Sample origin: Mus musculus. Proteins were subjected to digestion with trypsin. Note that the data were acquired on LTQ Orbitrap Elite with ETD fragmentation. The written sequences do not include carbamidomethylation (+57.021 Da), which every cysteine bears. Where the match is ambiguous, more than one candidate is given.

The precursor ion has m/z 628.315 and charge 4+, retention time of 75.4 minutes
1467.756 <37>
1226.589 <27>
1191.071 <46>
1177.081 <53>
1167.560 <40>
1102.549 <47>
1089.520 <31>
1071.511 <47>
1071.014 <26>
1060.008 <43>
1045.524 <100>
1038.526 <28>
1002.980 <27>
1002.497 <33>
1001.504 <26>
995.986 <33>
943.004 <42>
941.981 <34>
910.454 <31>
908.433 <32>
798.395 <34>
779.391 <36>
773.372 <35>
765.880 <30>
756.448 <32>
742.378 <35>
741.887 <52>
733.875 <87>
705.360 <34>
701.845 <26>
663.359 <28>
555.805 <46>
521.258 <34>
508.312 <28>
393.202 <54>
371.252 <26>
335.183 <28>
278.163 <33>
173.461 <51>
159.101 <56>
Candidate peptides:
1) ANLIRNGCEGEIESPASSTHVLR, probability 0.90
Calculated mass: 2509.2343 Da
Intensity explained: 39%
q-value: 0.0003
Species: Mus musculus
Order not shown by the fragments: A1-G7, E11-S17, S18-T19, V21-L22
Interpreted peaks:
m/z 159.10: z1
m/z 371.25: z3
m/z 508.31: z4
m/z 705.36: z13++
m/z 733.88: z14++
m/z 756.45: c7
m/z 798.40: z15++
m/z 908.43: c17++
m/z 1045.52: c9
m/z 1071.01: c20++
m/z 1071.51: c20++ M+1
m/z 1102.55: c10
m/z 1177.08: c22++